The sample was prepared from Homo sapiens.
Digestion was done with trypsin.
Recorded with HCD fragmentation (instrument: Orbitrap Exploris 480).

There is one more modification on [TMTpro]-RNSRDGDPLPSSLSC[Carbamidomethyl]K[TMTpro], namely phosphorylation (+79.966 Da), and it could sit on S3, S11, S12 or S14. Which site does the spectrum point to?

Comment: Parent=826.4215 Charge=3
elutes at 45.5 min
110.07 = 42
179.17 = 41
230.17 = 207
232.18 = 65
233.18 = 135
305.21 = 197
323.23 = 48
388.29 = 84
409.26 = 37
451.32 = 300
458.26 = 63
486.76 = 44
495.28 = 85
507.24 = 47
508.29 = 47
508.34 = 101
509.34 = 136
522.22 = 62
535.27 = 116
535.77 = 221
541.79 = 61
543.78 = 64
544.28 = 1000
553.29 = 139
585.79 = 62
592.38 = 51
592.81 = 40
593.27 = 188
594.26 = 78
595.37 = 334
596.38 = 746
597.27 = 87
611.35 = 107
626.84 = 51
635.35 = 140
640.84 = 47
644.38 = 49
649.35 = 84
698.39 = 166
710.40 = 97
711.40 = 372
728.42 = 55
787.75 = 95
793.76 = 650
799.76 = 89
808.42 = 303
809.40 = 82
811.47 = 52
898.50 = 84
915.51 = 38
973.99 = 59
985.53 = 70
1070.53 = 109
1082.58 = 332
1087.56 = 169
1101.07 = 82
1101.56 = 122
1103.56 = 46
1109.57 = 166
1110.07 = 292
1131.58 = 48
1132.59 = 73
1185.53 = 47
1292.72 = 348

Take b7²⁺ at 593.27, y7 at 1082.58 and y9 at 1292.72: this evidence fits S3 and not S11. What is seen for b7²⁺ at 593.27, y7 at 1082.58 and y9 at 1292.72 fits S3 and does not fit S12. A fit to b7²⁺ at 593.27, y7 at 1082.58 and y9 at 1292.72 is obtained with S3 and not with S14. The modified site is S3, giving [TMTpro]-RNS[Phospho]RDGDPLPSSLSC[Carbamidomethyl]K[TMTpro].

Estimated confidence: confident, 99%
Fragment matches: 544.28 b7-H3PO4²⁺, 793.76 parent-H3PO4³⁺, 1292.72 y9, 1082.58 y7, 451.32 y1, 305.21 cleaved tag, 593.27 b7²⁺, 1087.56 b7-H3PO4, 698.39 y3, 611.35 y2, 649.35 b9-H3PO4²⁺, 898.50 y5, 985.53 y6, 458.26 b5-H3PO4²⁺, 541.79 y7²⁺, 811.47 y4, 644.38 b3-H3PO4, 1185.53 b7, 507.24 b5²⁺, 486.76 b6-H3PO4²⁺, 592.81 b8-H3PO4²⁺, 915.51 b5-H3PO4